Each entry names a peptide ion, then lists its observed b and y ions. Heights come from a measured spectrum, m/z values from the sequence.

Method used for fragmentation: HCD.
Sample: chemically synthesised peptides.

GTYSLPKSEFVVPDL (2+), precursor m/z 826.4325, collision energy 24
[344.182,100] [y_3+] [1308.683,41] [b_12+] [443.250,7] [y_4+] [1209.615,7] [b_11+] [1130.609,4] [y_10+] [605.311,3] [b_11++] [1110.547,2] [b_10+] [247.129,2] [y_2+] [654.845,1] [b_12++] [555.777,1] [b_10++]
[522.256,1] [b_5+] [963.478,1] [b_9+] [409.172,1] [b_4+] [703.372,1] [b_13++] [619.309,1] [b_6+] [834.436,1] [b_8+] [1243.693,1] [y_11+] [322.140,1] [b_3+] [747.398,1] [y_13++] [747.404,1] [b_7+]
[1330.725,1] [y_12+] [159.076,1] [b_2+] [132.102,1] [y_1+] [542.318,1] [y_5+]

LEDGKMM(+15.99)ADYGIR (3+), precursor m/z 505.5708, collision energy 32
[636.789,100] [y_11++] [508.288,77] [y_4+] [694.352,65] [y_6+] [701.310,64] [y_12++] [175.119,63] [y_1+] [579.276,56] [y_10++] [972.428,48] [y_8+] [841.387,42] [y_7+] [243.134,35] [b_2+] [623.315,33] [y_5+]
[345.224,21] [y_3+] [550.765,18] [y_9++] [288.203,6] [y_2+]

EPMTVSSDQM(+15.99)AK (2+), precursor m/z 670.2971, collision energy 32
[782.335,100] [y_7+] [881.403,30] [y_8+] [695.303,20] [y_6+] [982.451,19] [y_9+] [493.244,9] [y_4+] [365.185,8] [y_3+] [1113.491,8] [y_10+] [608.271,8] [y_5+] [605.776,4] [y_11++] [218.150,4] [y_2+]
[227.103,4] [b_2+] [147.113,3] [y_1+] [459.191,2] [b_4+] [558.259,1] [b_5+] [358.143,1] [b_3+] [557.249,1] [y_10++]